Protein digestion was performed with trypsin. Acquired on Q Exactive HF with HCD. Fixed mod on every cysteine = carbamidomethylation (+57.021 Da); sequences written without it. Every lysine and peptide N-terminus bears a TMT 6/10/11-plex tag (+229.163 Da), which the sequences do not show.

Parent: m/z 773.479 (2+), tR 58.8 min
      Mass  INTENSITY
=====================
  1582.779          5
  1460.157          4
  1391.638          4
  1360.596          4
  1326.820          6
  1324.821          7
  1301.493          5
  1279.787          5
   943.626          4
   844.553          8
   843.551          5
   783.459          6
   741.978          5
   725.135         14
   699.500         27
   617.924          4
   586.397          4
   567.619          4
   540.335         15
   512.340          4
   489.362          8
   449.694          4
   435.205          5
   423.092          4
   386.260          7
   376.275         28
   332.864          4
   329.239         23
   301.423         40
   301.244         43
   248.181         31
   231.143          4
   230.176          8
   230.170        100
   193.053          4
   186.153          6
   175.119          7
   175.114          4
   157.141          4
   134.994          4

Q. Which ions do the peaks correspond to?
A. 376.28 is y_1, 489.36 is y_2, 699.50 is y_4, 843.55 is y_6, 329.24 is b_1, 386.26 is b_2, 540.34 is b_4-CH4SO, 783.46 is b_7-CH4SO, 301.24 is a_1, 230.17 is tag ion

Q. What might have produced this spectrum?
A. VGM[Oxidation]AVGSPLLK 0.99

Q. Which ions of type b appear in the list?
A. b1 and b2.

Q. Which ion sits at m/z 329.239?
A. You are looking at b_1 at m/z 329.239, which corresponds to the first residue (V), charge 1+.

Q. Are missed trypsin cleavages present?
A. None.